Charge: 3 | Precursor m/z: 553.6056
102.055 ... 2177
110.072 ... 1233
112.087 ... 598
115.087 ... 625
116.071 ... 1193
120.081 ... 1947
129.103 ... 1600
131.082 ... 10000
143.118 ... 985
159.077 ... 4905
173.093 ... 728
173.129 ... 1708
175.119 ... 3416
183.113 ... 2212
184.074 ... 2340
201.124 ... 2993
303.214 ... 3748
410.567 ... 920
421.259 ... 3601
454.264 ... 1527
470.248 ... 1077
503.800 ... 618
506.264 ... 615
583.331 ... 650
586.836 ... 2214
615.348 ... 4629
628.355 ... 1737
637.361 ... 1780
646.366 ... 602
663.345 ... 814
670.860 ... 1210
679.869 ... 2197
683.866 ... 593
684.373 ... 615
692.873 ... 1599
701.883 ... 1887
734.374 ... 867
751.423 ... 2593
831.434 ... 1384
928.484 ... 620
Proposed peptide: SAETS(ph)PVRPALGHTR [98%]
Monoisotopic mass: 1657.7937 Da
Error: +0.7 ppm
Intensity explained: 43%
Residues the ladder does not order: S1-A2, E3-P6, P9-A10, G12-T14
Marked peaks: 102.055: Imm-E, 110.072: Imm-H, 112.087: Imm-R-NH3, 131.082: a2, 159.077: b2, 175.119: y1, 454.264: y8++, 470.248: y4, 503.800: y9++, 583.331: y5, 586.836: y11-H3PO4++, 701.883: y13-H3PO4++, 751.423: y7

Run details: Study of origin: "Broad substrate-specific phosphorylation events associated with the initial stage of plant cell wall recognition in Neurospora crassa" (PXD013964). Source organism: Neurospora crassa. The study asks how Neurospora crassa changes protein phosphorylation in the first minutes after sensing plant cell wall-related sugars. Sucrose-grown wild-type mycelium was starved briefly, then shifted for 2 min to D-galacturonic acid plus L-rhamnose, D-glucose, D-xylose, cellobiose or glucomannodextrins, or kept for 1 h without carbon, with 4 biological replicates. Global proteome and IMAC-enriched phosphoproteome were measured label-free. Conditions of this sample: strain: FGSC 2489; genotype: wild type; medium: Vogel's salts, pre-grown on 2% sucrose; treatment: D-galacturonic acid + L-rhamnose; dose: 1 mM each; time: 2 minute; extract: IMAC phosphopeptide enrichment. Tandem mass spectra were obtained on Q Exactive.